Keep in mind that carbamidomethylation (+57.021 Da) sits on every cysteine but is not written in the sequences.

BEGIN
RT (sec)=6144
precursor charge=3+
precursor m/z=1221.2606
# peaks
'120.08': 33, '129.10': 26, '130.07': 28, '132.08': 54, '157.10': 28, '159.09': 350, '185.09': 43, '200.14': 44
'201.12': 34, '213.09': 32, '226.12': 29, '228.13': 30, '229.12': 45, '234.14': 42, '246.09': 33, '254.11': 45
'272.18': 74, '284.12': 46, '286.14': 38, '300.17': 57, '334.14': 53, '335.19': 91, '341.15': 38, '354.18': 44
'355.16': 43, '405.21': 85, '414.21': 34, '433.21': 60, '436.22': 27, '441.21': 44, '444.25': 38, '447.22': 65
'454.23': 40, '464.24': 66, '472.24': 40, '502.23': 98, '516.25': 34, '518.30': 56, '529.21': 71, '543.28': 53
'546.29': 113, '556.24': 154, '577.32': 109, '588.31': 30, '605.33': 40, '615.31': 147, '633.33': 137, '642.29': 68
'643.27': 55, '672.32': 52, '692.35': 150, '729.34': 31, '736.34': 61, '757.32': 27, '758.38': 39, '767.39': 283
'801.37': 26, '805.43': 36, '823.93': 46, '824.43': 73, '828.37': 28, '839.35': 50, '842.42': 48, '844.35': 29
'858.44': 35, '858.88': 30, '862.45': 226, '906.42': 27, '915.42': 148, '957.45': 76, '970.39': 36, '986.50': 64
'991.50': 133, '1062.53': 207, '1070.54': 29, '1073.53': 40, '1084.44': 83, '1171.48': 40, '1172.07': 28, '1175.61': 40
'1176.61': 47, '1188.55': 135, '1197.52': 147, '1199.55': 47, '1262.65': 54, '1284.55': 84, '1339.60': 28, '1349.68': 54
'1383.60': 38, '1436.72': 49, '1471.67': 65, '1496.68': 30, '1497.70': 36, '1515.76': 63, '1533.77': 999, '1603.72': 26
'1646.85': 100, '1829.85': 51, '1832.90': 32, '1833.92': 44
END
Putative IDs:
1. VEGFLSPQQSDPDAMNLWIPSSSLAEGIDLETSK (very strong)
Precursor mass error: +2.6 ppm
Intensity explained: 75%
Cleavages seen: 26 of 33
Protein: Lysine-specific demethylase 3B (KDM3B, Q7LBC6)
Location: 955-988
Taxon: Homo sapiens
Residues the ladder does not order: V1-E2, P7-Q8, P12-A14, M15-L17, S33-K34
Fragment ions:
120.08 imm. F
129.10 y1-H2O
157.10 int(SP-CO)
159.09 y3-H2O++
185.09 int(SP)
200.14 int(NL-CO)
201.12 a2
213.09 int(DP)
226.12 int(PQ)
228.13 int(NL)
229.12 b2
234.14 y2
246.09 int(MN)
272.18 int(LW-CO)
284.12 int(PDA)
286.14 b3
300.17 int(LW)
334.14 int(EGF)
335.19 y3
354.18 int(PQQ)
405.21 a4
414.21 int(NLW)
433.21 b4
441.21 int(SPQQ)
447.22 int(EGFL)
464.24 y4
472.24 int(PSSSL)
518.30 a5
529.21 int(PDAMN)
543.28 int(PSSSLA)
546.29 b5
556.24 int(PQQSD)
577.32 y5
588.31 y11++
605.33 a6
615.31 b6-H2O
633.33 b6
642.29 int(PDAMNL)
692.35 y6
758.38 y15-H2O++
767.39 y15++
805.43 y7
823.93 y16++
824.43 y16++ 13C
858.44 b8
862.45 y8
986.50 b9
991.50 y9
1062.53 y10
1073.53 b10
1175.61 y11
1176.61 y11 13C
1188.55 b11
1262.65 y12
1349.68 y13
1383.60 b13-NH3
1436.72 y14
1471.67 b14
1515.76 y15-H2O
1533.77 y15
1646.85 y16
1829.85 b17

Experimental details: Source organism: Homo sapiens. Experimental condition: material: kidney tissue; method: LC-MS/MS, Q Exactive HF. Digestion protease: trypsin. Fragmentation | HCD.